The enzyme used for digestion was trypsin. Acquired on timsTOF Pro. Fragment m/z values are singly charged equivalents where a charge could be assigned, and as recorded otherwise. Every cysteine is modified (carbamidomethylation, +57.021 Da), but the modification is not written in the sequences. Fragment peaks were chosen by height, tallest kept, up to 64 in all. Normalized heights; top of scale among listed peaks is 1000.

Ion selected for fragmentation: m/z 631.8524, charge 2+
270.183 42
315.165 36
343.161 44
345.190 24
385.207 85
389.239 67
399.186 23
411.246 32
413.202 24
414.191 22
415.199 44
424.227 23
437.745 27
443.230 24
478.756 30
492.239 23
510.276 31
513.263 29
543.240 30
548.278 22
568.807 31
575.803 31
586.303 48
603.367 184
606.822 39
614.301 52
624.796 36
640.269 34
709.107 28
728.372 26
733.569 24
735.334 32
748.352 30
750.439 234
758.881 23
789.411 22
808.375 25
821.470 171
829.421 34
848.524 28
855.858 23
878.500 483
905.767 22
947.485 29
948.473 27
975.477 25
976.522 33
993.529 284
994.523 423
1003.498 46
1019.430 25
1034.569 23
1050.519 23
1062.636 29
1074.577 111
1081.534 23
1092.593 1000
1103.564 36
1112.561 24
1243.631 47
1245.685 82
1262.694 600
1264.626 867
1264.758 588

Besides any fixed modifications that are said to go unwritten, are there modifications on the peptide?
Yes. Reportable: hydroxyisobutyrylation on K8.

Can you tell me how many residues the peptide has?
Its length is 11 residues.

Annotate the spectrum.
1092.593 -> y9 | 1262.694 -> precursor | 878.500 -> y7 | 993.529 -> y8 | 750.439 -> y5 | 603.367 -> y4 | 821.470 -> y6 | 1074.577 -> y9-H2O | 385.207 -> b4 | 389.239 -> y3 | 1003.498 -> b9 | 343.161 -> int(VDGA) | 270.183 -> b3 | 411.246 -> y6(2+) | 513.263 -> b6 | 437.745 -> b8(2+) | 424.227 -> b5-H2O

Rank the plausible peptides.
AVVDGAFK[hydroxyisobutyryl]EIK
Assignment confidence: 0.90